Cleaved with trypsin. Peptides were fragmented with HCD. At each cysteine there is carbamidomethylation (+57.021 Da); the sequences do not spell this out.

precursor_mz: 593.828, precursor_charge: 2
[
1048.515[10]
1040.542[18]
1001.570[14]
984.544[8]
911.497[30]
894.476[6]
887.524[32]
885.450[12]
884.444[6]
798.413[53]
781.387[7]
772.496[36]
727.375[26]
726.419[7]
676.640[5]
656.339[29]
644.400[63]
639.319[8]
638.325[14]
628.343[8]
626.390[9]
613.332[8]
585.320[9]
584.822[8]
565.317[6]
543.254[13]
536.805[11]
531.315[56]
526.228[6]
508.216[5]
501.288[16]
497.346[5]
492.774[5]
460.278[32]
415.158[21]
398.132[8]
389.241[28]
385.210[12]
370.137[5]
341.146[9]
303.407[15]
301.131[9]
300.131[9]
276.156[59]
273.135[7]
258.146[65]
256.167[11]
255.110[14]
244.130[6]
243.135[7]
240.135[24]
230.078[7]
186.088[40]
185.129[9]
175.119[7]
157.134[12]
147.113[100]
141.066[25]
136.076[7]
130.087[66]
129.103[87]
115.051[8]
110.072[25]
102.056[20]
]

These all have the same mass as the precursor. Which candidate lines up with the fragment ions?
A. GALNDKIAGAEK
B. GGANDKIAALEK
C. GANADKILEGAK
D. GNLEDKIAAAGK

Answer: B
Tally of matched b and y ions: 5 for A, 22 for B, 3 for C and 3 for D.

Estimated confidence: high, 99%
Annotated peaks:
  102.06 Imm-E
  115.05 b2
  129.10 y1-H2O
  130.09 y1-NH3
  147.11 y1
  157.13 internal-IA-CO
  185.13 internal-IA
  186.09 b3
  230.08 internal-ND
  243.14 internal-LE
  244.13 internal-DK
  256.17 internal-IAA
  258.15 y2-H2O
  276.16 y2
  300.13 b4
  385.21 internal-AALE
  389.24 y3
  398.13 b5-NH3
  415.16 b5
  460.28 y4
  492.77 y9-NH3^2+
  501.29 y9^2+
  526.23 b6-NH3
  531.32 y5
  536.81 y10^2+
  543.25 b6
  565.32 y11^2+
  584.82 parent-H2O^2+
  585.32 parent-H2O^2+ iso1
  626.39 y6-H2O
  628.34 a7
  638.33 b7-H2O
  639.32 b7-NH3
  644.40 y6
  656.34 b7
  727.38 b8
  772.50 y7
  781.39 b9-NH3
  798.41 b9
  887.52 y8
  894.48 b10-NH3
  911.50 b10
  984.54 y9-NH3
  1001.57 y9
  1040.54 b11